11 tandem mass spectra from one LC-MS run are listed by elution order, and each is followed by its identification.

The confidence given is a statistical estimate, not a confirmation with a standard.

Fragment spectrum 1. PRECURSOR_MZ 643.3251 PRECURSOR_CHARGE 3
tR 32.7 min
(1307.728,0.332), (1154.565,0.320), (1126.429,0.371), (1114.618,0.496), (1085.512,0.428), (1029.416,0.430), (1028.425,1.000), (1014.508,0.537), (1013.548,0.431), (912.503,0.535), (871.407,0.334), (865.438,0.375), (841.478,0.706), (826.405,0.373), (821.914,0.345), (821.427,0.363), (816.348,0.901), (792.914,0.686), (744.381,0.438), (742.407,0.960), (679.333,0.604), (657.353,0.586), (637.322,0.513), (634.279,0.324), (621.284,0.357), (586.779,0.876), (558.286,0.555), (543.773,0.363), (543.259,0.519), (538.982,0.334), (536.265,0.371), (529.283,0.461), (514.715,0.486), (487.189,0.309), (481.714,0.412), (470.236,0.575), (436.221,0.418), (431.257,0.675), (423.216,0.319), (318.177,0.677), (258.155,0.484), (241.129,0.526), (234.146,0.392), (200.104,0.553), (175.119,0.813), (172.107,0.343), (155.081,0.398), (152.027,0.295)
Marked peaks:
- 742.407: y7
- 841.478: y8
- 792.914: y17²⁺
- 657.353: y14²⁺
- 200.104: b2
- 912.503: y9
- 637.322: parent-H2O³⁺
- 1114.618: y11
- 744.381: y16²⁺
- 1013.548: y10
- 821.427: y18²⁺
- 172.107: a2
Call: QASGPSSAGATTAVSEKPGPK 99%
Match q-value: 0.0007

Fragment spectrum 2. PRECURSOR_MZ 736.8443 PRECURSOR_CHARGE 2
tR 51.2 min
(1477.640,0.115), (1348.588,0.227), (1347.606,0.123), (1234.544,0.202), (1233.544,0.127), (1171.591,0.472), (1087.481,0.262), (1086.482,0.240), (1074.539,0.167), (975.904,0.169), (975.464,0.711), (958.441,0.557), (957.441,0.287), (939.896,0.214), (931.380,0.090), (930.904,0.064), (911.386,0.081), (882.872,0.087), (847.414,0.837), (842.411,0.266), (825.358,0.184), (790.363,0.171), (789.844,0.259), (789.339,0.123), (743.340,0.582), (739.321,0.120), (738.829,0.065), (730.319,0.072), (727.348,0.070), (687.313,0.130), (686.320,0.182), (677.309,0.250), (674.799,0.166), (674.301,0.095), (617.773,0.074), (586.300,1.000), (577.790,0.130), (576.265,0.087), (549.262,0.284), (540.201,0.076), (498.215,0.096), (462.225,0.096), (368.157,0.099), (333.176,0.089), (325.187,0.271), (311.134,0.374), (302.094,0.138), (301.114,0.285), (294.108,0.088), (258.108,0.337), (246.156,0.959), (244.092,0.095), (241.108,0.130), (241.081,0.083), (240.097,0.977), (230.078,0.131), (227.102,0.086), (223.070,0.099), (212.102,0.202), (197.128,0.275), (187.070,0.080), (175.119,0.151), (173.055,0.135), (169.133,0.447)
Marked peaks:
- 586.300: y11²⁺
- 847.414: y8
- 975.464: y9
- 958.441: y9-NH3
- 1171.591: y11
- 301.114: NEG internal
- 325.187: PVQ internal
- 677.309: y6
- 1074.539: y10
- 302.094: b3
- 173.055: b2
- 577.790: y11-NH3²⁺
- 498.215: b5
- 333.176: y3
- 576.265: y5
Call: DGEPVQGLTNEGEK 99%
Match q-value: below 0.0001
Another precursor seems to contribute: EQAGGDATENFEDVGHSTDAR (3+, m/z 735.98): y1 175.119, y2 246.156, b2 258.108, y5 549.262, y6 686.320, y7 743.340, y8 842.411, y9 957.441, y10 1086.482, y11 1233.544

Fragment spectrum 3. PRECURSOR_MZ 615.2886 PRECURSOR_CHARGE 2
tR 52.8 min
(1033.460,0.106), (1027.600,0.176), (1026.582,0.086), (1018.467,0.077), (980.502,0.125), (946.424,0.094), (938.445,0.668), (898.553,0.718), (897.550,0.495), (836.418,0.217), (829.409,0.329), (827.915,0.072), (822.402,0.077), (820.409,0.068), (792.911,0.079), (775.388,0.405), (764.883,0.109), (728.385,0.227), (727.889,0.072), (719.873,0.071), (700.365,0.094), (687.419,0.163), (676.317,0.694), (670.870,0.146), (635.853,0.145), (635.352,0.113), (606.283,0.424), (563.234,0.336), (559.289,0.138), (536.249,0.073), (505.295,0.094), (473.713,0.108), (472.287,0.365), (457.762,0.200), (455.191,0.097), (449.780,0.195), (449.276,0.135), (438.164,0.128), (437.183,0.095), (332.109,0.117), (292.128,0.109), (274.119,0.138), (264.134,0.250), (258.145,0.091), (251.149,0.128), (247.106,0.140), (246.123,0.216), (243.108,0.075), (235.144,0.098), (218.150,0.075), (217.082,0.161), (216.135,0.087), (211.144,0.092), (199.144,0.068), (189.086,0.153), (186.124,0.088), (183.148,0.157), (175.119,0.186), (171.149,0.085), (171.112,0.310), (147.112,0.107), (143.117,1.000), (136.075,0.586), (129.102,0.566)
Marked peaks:
- 676.317: y5
- 938.445: y7
- 136.075: immonium Y
- 606.283: parent-H2O²⁺
- 775.388: y6
- 563.234: y4
- 264.134: a2
- 175.119: y1
- 274.119: b2-H2O
- 438.164: b3-NH3
- 292.128: b2
- 455.191: b3
- 437.183: b3-H2O
- 536.249: b4-H2O
Call: QYYVLC[+57.0215]NNR 99%
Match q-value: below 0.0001

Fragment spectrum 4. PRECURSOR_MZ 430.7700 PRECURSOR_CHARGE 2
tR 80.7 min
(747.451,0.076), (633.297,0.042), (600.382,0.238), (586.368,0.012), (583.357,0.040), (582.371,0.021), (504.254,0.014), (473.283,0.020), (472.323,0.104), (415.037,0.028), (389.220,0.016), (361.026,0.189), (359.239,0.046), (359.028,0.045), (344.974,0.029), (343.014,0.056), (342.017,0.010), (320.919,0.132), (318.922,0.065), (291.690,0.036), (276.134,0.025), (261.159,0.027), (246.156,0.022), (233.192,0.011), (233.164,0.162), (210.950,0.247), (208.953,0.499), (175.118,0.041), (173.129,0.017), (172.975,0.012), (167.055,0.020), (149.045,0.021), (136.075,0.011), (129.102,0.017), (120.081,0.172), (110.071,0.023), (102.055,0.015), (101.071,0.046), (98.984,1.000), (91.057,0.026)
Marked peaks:
- 600.382: y5
- 120.081: immonium F
- 233.164: a2
- 472.323: y4
- 747.451: y6
- 101.071: immonium Q
- 359.239: y3
- 175.118: y1
- 583.357: y5-NH3
- 261.159: b2
- 246.156: y2
- 389.220: b3
Call: LFQLLAR 99%
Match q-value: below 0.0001

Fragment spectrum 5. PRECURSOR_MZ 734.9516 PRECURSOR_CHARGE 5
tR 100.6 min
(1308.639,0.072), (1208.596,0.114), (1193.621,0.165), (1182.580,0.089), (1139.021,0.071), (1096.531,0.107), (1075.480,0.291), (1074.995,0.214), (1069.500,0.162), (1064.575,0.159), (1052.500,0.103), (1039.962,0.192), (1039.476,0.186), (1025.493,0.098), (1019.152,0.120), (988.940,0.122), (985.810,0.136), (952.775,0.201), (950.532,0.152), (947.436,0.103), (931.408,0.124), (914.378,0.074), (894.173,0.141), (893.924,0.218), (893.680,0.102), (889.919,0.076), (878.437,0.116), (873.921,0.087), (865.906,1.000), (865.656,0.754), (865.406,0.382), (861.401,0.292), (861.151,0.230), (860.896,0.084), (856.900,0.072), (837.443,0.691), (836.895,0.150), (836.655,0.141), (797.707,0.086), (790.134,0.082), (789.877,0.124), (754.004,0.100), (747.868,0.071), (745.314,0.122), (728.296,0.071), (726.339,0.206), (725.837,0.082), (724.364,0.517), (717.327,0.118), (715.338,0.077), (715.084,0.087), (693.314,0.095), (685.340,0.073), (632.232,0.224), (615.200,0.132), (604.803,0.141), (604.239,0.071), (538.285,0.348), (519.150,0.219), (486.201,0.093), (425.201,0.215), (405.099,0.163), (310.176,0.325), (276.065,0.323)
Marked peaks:
- 865.406: y15-NH3²⁺
- 310.176: b3-H2O
- 861.401: y8-NH3
- 1074.995: y19²⁺
- 726.339: b20³⁺
- 952.775: y25³⁺
- 1039.476: y18²⁺
- 985.810: y26³⁺
- 988.940: y17²⁺
- 878.437: y8
- 1052.500: y28³⁺
- 693.314: y18³⁺
- 873.921: y15²⁺
- 1139.021: y20²⁺
- 747.868: y13²⁺
Call: VLDGMTVVHSIELQATDDHDRPFTDC[+57.0215]TIVNSGK 90%
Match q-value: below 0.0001

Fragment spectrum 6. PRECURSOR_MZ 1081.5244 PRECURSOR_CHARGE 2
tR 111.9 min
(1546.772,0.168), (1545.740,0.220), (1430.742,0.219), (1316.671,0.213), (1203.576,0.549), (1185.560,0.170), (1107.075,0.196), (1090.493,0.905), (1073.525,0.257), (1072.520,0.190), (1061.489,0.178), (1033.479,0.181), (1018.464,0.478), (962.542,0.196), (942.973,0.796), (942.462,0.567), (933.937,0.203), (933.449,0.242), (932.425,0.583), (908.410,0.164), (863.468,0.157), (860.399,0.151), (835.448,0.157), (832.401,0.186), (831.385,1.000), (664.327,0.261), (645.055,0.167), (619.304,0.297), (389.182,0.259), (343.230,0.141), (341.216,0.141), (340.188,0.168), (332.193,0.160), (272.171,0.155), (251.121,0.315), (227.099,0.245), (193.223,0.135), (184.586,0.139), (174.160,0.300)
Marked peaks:
- 831.385: y8
- 1090.493: y11
- 932.425: y9
- 942.462: y18²⁺
- 1203.576: y12
- 251.121: a2
- 619.304: y6
- 933.449: y18-H2O²⁺
- 1316.671: y13
- 1072.520: parent-H2O²⁺
- 1033.479: y10
- 1185.560: y12-H2O
- 340.188: PEL internal
- 332.193: y3
- 341.216: NLL internal
Call: MFPELNNLLGTTPDGTEQGK 90%
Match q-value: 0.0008

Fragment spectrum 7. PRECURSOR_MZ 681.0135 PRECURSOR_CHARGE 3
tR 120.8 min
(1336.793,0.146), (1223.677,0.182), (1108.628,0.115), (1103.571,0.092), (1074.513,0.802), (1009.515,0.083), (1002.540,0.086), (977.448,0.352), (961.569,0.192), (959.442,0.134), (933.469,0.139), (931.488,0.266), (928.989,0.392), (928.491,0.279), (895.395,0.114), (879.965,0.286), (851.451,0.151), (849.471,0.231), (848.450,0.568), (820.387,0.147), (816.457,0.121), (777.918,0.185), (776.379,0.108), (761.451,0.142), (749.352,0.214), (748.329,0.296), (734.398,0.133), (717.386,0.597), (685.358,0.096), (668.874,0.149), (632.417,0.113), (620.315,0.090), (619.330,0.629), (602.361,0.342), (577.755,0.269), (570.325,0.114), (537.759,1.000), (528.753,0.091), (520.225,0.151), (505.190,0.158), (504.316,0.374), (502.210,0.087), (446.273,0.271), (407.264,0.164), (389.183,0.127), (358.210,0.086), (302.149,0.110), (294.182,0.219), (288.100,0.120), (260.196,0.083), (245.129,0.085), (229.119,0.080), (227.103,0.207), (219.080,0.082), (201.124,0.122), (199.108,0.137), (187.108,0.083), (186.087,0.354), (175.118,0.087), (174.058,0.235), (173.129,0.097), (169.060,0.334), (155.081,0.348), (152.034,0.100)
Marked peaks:
- 619.330: y16³⁺
- 928.989: y16²⁺ isotope
- 504.316: y4
- 186.087: b2
- 169.060: b2-NH3
- 879.965: y15²⁺
- 928.491: y16²⁺
- 961.569: y8
- 777.918: y13²⁺
- 1223.677: y10
- 407.264: y3
- 520.225: PGFSM internal
- 851.451: y14²⁺
- 668.874: y11²⁺
- 761.451: y6
- 734.398: y12²⁺
- 389.183: PGFS internal
- 1108.628: y9
- 632.417: y5
- 302.149: PGF internal
- 358.210: PFI internal
- 260.196: y2
Call: ANPGFSMLDFLSEKPFIK 90%
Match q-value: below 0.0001

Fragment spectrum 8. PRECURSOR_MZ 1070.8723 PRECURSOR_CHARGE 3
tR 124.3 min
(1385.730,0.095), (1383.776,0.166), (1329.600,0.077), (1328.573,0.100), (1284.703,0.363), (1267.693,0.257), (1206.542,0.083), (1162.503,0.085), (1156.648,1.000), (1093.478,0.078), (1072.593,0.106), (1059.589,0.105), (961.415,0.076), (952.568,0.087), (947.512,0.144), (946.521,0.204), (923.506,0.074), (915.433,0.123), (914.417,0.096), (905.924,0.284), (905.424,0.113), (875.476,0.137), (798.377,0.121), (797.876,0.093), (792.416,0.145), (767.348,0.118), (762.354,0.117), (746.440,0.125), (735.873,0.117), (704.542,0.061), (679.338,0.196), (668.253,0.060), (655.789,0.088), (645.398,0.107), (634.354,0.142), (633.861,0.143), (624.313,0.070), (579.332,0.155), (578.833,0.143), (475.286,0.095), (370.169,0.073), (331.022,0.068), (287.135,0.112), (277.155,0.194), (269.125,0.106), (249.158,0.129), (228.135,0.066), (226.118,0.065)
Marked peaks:
- 1156.648: y11
- 1284.703: y12
- 1267.693: y12-NH3
- 946.521: y9
- 277.155: b2
- 1383.776: y13
- 579.332: y11²⁺ isotope
- 578.833: y11²⁺
- 633.861: y12-H2O²⁺
- 634.354: y12-NH3²⁺
- 875.476: y8
- 249.158: a2
- 746.440: y7
- 287.135: TAN internal
- 645.398: y6
- 269.125: TAN-H2O internal
- 1059.589: y10
- 475.286: y4
- 1162.503: b11-H2O
- 1093.478: b10
- 961.415: b9-NH3
- 228.135: VQ internal
- 226.118: QP internal
Call: YLLGNNSSEDSFLTANTVQPLAETGLQLSK 90%
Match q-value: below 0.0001

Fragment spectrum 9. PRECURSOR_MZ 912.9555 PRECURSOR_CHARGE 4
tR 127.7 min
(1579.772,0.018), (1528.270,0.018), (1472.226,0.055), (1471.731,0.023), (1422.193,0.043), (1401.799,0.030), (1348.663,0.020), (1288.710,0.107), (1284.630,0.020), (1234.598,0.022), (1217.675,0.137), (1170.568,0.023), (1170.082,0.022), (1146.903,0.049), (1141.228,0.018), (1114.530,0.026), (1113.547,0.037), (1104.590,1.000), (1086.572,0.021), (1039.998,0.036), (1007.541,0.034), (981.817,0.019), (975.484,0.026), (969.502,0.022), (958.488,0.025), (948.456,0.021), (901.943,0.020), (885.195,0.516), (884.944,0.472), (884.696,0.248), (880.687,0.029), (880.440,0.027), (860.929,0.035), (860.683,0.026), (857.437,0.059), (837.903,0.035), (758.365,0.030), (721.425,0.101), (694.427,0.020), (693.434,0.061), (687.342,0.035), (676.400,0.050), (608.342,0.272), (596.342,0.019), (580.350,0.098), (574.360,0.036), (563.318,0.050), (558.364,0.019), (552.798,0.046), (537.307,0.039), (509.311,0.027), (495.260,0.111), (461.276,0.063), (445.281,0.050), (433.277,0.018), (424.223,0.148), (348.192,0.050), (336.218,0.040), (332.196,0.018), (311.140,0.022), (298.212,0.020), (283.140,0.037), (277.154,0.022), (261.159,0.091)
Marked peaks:
- 885.195: y31⁴⁺ 2nd isotope
- 884.944: y31⁴⁺ isotope
- 884.696: y31⁴⁺
- 1472.226: y25²⁺ isotope
- 1146.903: y30³⁺
- 1422.193: y24²⁺
- 336.218: y6²⁺
- 1113.547: y19²⁺
- 1039.998: y18²⁺
- 687.342: y12²⁺
- 837.903: y15²⁺
- 1007.541: b18-H2O²⁺
- 975.484: y17²⁺
- 1471.731: y25²⁺
- 1234.598: y21²⁺
- 1170.082: y20²⁺
- 948.456: y24³⁺
- 901.943: y16²⁺
- 1348.663: y23²⁺
- 1528.270: y26²⁺
Call: IPPNATLVFEVELFEFKGEDLTEDEDGGIIRR 90%
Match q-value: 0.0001

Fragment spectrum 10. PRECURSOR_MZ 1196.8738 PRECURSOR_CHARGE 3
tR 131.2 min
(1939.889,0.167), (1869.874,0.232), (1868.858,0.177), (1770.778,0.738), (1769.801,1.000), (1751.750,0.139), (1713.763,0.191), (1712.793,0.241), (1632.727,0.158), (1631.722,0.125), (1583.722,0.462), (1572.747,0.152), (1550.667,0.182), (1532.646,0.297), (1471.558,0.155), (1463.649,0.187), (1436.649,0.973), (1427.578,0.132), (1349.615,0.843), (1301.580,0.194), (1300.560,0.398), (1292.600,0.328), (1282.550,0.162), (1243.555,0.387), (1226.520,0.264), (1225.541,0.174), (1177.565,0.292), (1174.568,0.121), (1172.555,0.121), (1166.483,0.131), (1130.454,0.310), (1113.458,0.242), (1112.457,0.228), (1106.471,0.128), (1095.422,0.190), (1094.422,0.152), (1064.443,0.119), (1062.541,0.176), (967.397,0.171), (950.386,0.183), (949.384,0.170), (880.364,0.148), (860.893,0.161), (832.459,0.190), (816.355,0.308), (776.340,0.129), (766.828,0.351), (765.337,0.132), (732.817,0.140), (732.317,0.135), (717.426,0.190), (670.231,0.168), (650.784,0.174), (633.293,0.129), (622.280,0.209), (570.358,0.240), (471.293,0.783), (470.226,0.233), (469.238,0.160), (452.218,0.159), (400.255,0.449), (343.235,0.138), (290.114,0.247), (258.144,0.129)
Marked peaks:
- 1769.801: y17
- 1436.649: y14
- 1349.615: y13
- 471.293: y5
- 1583.722: y15
- 400.255: y4
- 1300.560: b12
- 1243.555: b11
- 1292.600: y12
- 1130.454: b10
- 1532.646: b14-H2O
- 1177.565: y11
- 1226.520: b11-NH3
- 1113.458: b10-NH3
- 1712.793: y16
- 570.358: y6
- 470.226: b5-NH3
- 1869.874: y18 isotope
- 1112.457: b10-H2O
- 832.459: y8
- 717.426: y7
- 1463.649: b13
- 950.386: b9-NH3
- 1550.667: b14
- 1868.858: y18
- 1062.541: y10
- 1225.541: b11-H2O
- 967.397: b9
- 949.384: b9-H2O
- 1939.889: y19
- 1282.550: b12-H2O
- 469.238: b5-H2O
- 1632.727: b15-NH3
- 880.364: b8
- 1751.750: y17-H2O
- 343.235: y3
- 765.337: b7
- 258.144: SVA internal
- 633.293: b6-NH3
- 1631.722: b15-H2O
Call: QASSIYDDSYLGYSVAVGEFSGDDTEDFVAGVPK 99%
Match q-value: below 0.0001

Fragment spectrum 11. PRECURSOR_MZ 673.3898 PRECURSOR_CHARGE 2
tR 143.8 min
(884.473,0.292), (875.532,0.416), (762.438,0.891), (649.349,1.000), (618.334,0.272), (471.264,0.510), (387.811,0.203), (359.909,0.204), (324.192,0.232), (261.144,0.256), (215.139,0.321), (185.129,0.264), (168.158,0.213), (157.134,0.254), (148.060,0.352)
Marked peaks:
- 649.349: y5
- 762.438: y6
- 471.264: b4
- 875.532: y7
- 324.192: b3
Call: [-17.0265]-QLVFLLPEYLK 90%
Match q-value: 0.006

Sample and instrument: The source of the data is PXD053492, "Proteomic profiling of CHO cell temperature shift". Sampled organism(s): Cricetulus griseus. The sample: strain: CHO-K1 (monoclonal antibody producing); material: cells; medium: SFM-II; treatment: 37 °C (no shift). The sample was digested using trypsin. Instrument: Orbitrap Eclipse (fragmentation by HCD).